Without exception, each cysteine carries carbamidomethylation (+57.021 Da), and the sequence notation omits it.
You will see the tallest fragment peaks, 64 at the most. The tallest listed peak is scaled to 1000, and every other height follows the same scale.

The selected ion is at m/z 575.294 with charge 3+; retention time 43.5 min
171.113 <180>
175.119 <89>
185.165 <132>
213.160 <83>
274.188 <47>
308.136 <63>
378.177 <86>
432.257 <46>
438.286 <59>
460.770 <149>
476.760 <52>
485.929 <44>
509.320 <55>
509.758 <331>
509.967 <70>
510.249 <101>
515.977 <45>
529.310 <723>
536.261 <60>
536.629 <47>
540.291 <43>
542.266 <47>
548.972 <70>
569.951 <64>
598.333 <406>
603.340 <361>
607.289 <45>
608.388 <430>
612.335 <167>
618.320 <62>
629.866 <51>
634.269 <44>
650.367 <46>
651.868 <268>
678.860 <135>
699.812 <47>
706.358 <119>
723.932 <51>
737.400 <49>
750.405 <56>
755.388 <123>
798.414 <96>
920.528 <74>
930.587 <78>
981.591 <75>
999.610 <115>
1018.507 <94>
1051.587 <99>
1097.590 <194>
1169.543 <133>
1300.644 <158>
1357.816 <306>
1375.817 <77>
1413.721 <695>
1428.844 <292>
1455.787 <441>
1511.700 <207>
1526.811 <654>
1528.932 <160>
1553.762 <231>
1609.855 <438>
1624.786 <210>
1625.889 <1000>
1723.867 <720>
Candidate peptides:
- VAVVRT[+79.9663]PPKS[+79.9663]PGSLR 99%
Chemical formula: C69H124N22O25P2 | Calculated mass: 1722.8583 Da | Share of listed intensity explained: 46% | Bond coverage: 6 of 14 | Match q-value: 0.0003 | Residues whose order the peaks leave open: V3-T6, P7-S10, G12-L14
Assigned peaks: y(5) (529.310), prec (1723.867), y(14)-H3PO4 (1526.811), y(13)-H3PO4 (1455.787), b(6)-H3PO4 (608.388), y(6)-H3PO4 (598.333), y(9)++ (509.758), y(13) (1553.762), y(14) (1624.786), b(10)-H3PO4 (1097.590), b(2) (171.113), y(9)-H3PO4++ (460.770), y(12)-H3PO4++ (678.860), b(6) (706.358), y(9) (1018.507), y(1) (175.119), b(9)-H3PO4 (930.587), y(9)-H3PO4 (920.528), VVRT[+79.9663] internal (536.261), y(4) (432.257)

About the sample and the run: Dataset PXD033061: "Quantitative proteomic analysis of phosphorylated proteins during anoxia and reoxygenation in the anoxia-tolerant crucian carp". The sample was obtained from Carassius carassius. Recorded for this sample: material: brain; extract: phosphopeptides (TiO2 enrichment). Digest: trypsin. The instrument was Q Exactive.